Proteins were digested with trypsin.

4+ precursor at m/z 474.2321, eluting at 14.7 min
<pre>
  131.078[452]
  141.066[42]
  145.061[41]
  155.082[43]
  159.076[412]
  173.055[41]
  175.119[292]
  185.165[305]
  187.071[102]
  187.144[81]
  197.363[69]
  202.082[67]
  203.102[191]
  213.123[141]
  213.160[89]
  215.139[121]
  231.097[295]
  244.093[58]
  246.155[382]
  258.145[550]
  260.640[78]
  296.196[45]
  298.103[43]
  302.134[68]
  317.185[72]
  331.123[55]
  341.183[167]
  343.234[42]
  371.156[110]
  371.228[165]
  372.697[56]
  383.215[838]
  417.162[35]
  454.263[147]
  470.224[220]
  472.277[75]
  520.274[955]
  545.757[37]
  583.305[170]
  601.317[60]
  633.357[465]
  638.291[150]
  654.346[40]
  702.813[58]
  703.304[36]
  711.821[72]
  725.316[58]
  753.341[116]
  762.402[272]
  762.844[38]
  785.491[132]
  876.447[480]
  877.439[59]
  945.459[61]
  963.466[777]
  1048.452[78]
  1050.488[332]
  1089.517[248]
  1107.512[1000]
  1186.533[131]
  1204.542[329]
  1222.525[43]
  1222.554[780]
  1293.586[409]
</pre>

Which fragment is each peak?
520.274 = y_4, 383.215 = y_3, 1222.554 = y_11, 963.466 = y_8, 258.145 = b_3, 876.447 = y_7, 633.357 = y_5, 159.076 = b_2, 1293.586 = y_12, 246.155 = y_2, 1204.542 = y_11-H2O, 185.165 = internal VI-CO, 231.097 = internal TE, 175.119 = y_1, 762.402 = y_6, 1089.517 = y_10-H2O, 203.102 = internal TE-CO, 583.305 = b_6-H2O, 371.228 = b_4, 638.291 = y_12-H2O++, 454.263 = b_5-H2O, 215.139 = internal IT, 753.341 = y_14-H2O++, 187.071 = internal AD, 213.160 = internal VI, 187.144 = internal IT-CO, 260.640 = y_4++, 472.277 = b_5, 711.821 = y_13++, 317.185 = y_5++, 302.134 = internal TEA, 202.082 = internal SN, 945.459 = y_8-H2O, 601.317 = b_6, 244.093 = internal NE, 702.813 = y_13-H2O++, 372.697 = y_6-H2O++, 331.123 = internal SNE, 343.234 = a_4, 141.066 = b_2-H2O, 173.055 = internal DG, 145.061 = internal GS, 654.346 = b_7-H2O, 545.757 = y_10-NH3++, 703.304 = y_13-NH3++, 417.162 = internal TEAD

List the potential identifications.
SAVITEADGSSNELHHAR - confident, 99%

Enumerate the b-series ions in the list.
b2, b3, b4, b5 and b6.